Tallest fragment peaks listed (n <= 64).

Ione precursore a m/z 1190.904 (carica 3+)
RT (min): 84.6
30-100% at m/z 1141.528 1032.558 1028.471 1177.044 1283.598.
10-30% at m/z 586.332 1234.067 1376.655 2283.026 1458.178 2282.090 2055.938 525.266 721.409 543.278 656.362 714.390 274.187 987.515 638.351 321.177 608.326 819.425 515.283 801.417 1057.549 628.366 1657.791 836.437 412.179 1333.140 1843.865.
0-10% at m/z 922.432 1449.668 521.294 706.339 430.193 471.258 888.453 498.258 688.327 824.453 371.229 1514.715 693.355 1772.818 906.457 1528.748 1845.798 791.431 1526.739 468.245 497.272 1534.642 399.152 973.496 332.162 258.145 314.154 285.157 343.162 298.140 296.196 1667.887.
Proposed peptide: LGDGSLLYSVVNAPEPDADEEETHPVDLSSLSSK (99%)
Bonds covered: 21 of 33
Source protein: Bromodomain-containing protein 9 (Brd9, Q3UQU0)
Taxon: Mus musculus
Observed mass: 3569.690 Da
Order not shown by the fragments: L1-G4, P14-E15, P16-D17, E21-H24, P25-V26, S30-L31, S32-K34
Marked peaks:
| m/z | ion |
|---|---|
| 258.145 | a3 |
| 285.157 | internal VNA |
| 298.140 | internal APE |
| 321.177 | y3 |
| 343.162 | b4 |
| 371.229 | internal GSLL |
| 399.152 | internal PDAD |
| 412.179 | b5-H2O |
| 430.193 | b5 |
| 515.283 | a6 |
| 521.294 | y5 |
| 525.266 | b6-H2O |
| 543.278 | b6 |
| 608.326 | y6 |
| 628.366 | a7 |
| 638.351 | b7-H2O |
| 656.362 | b7 |
| 721.409 | y7 |
| 791.431 | a8 |
| 801.417 | b8-H2O |
| 819.425 | b8 |
| 836.437 | y8 |
| 888.453 | b9-H2O |
| 906.457 | b9 |
| 922.432 | y17++ |
| 987.515 | b10-H2O |
| 1028.471 | y19++ |
| 1032.558 | y10 |
| 1141.528 | y21++ |
| 1177.044 | y22++ |
| 1234.067 | y23++ |
| 1283.598 | y24++ |
| 1333.140 | y25++ |
| 1376.655 | y26++ |
| 1449.668 | y27-NH3++ |
| 1458.178 | y27++ |
| 1514.715 | y28++ |
| 1528.748 | y14 |
| 1657.791 | y15 |
| 1772.818 | y16 |
| 1843.865 | y17 |
| 2055.938 | y19 |
| 2283.026 | b22-H2O |

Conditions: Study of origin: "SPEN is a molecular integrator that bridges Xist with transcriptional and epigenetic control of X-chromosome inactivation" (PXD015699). The analysed material came from Mus musculus. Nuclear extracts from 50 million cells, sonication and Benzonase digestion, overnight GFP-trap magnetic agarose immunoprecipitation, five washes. The proteins were cleaved with trypsin. The spectra come from Q Exactive HF-X, and fragmentation was by HCD.